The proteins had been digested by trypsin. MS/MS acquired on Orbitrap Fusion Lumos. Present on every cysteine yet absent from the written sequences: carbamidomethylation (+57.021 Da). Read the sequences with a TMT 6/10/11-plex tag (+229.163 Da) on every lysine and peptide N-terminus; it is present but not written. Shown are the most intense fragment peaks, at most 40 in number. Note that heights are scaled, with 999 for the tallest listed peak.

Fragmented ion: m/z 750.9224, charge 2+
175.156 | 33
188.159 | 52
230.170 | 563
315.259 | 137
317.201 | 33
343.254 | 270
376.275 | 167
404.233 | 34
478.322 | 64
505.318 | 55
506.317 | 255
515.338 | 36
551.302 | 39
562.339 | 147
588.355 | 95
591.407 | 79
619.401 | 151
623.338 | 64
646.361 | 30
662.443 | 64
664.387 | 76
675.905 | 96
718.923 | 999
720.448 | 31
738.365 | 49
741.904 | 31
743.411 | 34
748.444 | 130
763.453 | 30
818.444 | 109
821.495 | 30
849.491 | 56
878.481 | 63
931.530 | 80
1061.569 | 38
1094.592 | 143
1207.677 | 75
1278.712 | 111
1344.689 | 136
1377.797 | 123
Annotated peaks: 376.275 y1, 505.318 y2, 343.254 b1, 506.317 b2, 619.401 b3, 748.444 b4, 849.491 b5, 588.355 y3-CH4SO, 818.444 y5-CH4SO, 931.530 y6-CH4SO, 1094.592 y7-CH4SO, 1061.569 b7-CH4SO, 315.259 a1, 478.322 a2, 591.407 a3, 720.448 a4, 821.495 a5, 718.923 parent-CH4SO 2+, 230.170 intact tag
Call: LYIETM(ox)EK
Confidence: 0.99
PTMs: oxidation on M6 | Monoisotopic mass: 1499.8311 Da | Error: -0.6 ppm | Cleavages seen: 7 of 7 | Measured neutral mass: 1499.830 Da